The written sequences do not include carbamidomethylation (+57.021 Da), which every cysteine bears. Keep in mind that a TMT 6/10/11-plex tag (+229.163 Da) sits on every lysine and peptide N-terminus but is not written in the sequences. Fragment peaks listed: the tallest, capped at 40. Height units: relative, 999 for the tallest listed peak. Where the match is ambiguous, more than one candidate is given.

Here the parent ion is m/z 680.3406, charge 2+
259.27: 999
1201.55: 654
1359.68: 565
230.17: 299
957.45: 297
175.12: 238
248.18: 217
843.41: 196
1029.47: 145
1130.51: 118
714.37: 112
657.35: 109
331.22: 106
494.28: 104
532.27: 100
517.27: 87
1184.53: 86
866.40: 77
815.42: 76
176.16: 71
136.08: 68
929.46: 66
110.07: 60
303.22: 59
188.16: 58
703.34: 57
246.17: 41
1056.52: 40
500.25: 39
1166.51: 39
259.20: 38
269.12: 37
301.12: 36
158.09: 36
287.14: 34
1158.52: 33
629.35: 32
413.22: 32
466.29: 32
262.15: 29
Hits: {"TYYGENVER": "99%"}
Modifications: only the fixed ones | Precursor mass error: -0.2 ppm | Cleavages seen: 8 of 8 | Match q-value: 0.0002 | Species: Bacillus subtilis | Observed mass: 1358.667 Da
Assignments: imm. Y at 136.08; y1-17 at 158.09; y1 at 175.12; whole tag at 230.17; y2-17 at 287.14; int GEN at 301.12; a1 at 303.22; b1 at 331.22; a2 at 466.29; b2 at 494.28; y4-17 at 500.25; y4 at 517.27; a3 at 629.35; b3 at 657.35; y6 at 703.34; b4 at 714.37; a5 at 815.42; b5 at 843.41; y7 at 866.40; a6 at 929.46; b6 at 957.45; y8 at 1029.47; b7 at 1056.52; precursor at 1359.68

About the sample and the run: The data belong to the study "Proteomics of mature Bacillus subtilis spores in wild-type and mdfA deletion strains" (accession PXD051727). The biological material was derived from Bacillus subtilis PY79. Sample conditions: strain: PY79; material: mature spores; extract: high pH reversed-phase peptide fraction; fraction: 2. Enzyme: trypsin. The spectra were recorded on Orbitrap Fusion.